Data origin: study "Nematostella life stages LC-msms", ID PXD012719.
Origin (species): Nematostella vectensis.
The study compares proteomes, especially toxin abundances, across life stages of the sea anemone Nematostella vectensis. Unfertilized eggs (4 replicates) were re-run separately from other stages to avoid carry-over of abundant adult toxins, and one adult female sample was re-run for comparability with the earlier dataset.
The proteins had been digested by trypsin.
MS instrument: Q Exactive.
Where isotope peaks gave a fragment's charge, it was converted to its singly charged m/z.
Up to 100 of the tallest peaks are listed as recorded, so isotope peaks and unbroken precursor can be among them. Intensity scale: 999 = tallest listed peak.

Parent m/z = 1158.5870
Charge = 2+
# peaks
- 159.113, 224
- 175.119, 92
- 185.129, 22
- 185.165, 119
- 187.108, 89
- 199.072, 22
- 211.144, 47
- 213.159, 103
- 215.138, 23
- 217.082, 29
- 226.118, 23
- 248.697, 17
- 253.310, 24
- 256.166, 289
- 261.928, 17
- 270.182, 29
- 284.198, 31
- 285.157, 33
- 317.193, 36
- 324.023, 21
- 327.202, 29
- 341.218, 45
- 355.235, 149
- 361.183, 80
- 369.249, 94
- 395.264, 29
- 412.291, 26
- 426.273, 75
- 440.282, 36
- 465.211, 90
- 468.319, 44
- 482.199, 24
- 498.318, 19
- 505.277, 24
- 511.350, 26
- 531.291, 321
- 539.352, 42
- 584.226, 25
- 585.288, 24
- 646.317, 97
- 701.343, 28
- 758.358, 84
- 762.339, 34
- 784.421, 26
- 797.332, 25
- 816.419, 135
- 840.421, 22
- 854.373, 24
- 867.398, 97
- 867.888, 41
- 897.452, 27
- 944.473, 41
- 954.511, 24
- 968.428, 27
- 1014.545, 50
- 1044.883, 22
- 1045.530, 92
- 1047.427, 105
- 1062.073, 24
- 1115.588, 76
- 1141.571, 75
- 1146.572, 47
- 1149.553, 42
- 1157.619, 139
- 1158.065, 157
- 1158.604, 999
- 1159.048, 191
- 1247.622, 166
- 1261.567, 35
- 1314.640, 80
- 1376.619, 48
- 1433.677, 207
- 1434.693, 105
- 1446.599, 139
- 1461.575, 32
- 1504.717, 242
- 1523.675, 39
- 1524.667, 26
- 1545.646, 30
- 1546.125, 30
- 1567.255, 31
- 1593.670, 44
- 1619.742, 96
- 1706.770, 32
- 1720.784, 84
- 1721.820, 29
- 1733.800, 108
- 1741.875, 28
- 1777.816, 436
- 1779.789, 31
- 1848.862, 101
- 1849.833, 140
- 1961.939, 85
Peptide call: GVVVLAGTDAGETTTQGLDGLGER
Match confidence: confident
Competing matches: nothing close
Mods: none; Molecular formula: C96H162N28O38; Calculated monoisotopic mass: 2315.1605 Da; Precursor error: -0.4 ppm; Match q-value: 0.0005; From protein: Fructose-bisphosphate aldolase (NEMVEDRAFT_v1g244812, A7SF13); Location: 109-132; Species: Nematostella vectensis; Neutral mass: 2315.159 Da; Residues whose order the peaks leave open: G1-V3, G11-E12, G17-L18, G20-L21, G22-E23
Assigned peaks: 1777.82 = y18 | 531.29 = y5 | 256.17 = b3 | 1504.72 = y15 | 1433.68 = y14 | 1247.62 = y12 | 355.24 = b4 | 816.42 = y8 | 185.17 = VL-CO internal | 213.16 = VL internal | 1848.86 = y19 | 646.32 = y6 | 1619.74 = y16 | 175.12 = y1 | 1045.53 = y10 | 1961.94 = y20 | 1720.78 = y17 | 361.18 = y3 | 1146.57 = y11 | 341.22 = VLAG internal | 468.32 = b5 | 539.35 = b6 | 944.47 = y9 | 284.20 = VLA internal | 217.08 = TD internal | 185.13 = LA internal | 199.07 = TD-H2O internal